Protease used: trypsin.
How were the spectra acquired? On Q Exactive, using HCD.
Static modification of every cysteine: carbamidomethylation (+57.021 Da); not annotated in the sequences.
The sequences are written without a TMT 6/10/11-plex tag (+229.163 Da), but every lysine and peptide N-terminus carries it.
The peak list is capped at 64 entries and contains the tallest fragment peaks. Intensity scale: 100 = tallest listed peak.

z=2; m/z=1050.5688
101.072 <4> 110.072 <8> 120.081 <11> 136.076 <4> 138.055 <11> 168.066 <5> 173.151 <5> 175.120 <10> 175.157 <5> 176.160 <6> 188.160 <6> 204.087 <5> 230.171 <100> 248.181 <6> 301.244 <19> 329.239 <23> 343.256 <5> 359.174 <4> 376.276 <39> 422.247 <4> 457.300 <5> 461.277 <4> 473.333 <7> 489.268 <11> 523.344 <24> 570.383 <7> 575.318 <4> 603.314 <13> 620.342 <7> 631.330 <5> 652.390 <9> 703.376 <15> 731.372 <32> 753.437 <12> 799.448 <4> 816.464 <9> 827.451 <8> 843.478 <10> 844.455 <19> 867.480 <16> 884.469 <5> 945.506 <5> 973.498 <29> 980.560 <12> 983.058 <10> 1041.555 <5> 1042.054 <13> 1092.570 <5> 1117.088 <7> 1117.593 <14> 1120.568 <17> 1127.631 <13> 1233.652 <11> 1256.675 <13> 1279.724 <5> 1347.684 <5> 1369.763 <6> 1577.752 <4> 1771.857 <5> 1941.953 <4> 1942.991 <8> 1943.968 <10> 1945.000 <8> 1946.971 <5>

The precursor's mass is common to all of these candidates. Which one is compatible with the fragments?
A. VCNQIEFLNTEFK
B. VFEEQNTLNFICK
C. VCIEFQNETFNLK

It is A, VCNQIEFLNTEFK.

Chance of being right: 0.99
Fragment matches:
y1	376.28
y2	523.34
y3	652.39
y4	753.44
y5	867.48
y6	980.56
y7	1127.63
y8	1256.68
y9	1369.76
b1	329.24
b2	489.27
b3	603.31
b4	731.37
b5	844.46
b6	973.50
b7	1120.57
b8	1233.65
b9	1347.68
a1	301.24
a2	461.28
a3	575.32
a4	703.38
a5	816.46
a6	945.51
a7	1092.57
precursor-18^2	1041.56
precursor-17^2	1042.05
Q immonium	101.07
F immonium	120.08
whole tag	230.17